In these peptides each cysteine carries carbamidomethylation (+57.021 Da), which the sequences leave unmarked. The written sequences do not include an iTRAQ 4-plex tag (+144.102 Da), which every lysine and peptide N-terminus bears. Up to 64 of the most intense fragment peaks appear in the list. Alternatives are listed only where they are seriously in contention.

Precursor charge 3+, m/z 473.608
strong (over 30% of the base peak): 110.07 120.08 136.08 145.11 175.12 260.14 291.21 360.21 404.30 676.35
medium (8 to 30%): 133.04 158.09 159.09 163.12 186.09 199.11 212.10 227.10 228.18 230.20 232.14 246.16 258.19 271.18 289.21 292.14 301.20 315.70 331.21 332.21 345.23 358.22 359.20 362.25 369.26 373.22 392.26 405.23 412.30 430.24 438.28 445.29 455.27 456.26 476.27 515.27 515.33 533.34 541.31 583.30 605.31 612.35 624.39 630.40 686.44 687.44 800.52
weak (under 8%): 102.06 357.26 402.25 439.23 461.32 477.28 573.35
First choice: M(+15.99)IAEAIPELK
Chance of being right: 0.99
Other possibilities: none in contention
Modified residues: oxidation on M1
Elemental formula: C58[13C]6H111N13[15N]2O18S
Matched intensity: 34%
Backbone bonds with an ion: 9 of 9
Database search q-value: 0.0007
Stretches of unproven order: none
Peaks accounted for: 291.21 = y(1); 404.30 = y(2); 533.34 = y(3); 630.40 = y(4); 315.70 = y(4)^2+; 292.14 = b(1); 405.23 = b(2); 476.27 = b(3); 605.31 = b(4); 676.35 = b(5); 515.33 = y(3)-18; 541.31 = b(4)-64; 612.35 = b(5)-64; 102.06 = E immonium; 145.11 = whole tag

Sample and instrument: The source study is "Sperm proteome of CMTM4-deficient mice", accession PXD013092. The sample was obtained from Mus musculus. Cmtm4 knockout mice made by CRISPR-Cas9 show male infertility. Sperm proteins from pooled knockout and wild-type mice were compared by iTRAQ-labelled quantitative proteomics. Pooled sperm proteins reduced with DTT, alkylated with iodoacetamide, trypsin digested overnight, iTRAQ labelled; analysed on a Q Exactive. Sample conditions: material: sperm; itraq mix: Cmtm4 knockout and wild type. Protease for the digest: trypsin. For these measurements the instrument was Q Exactive.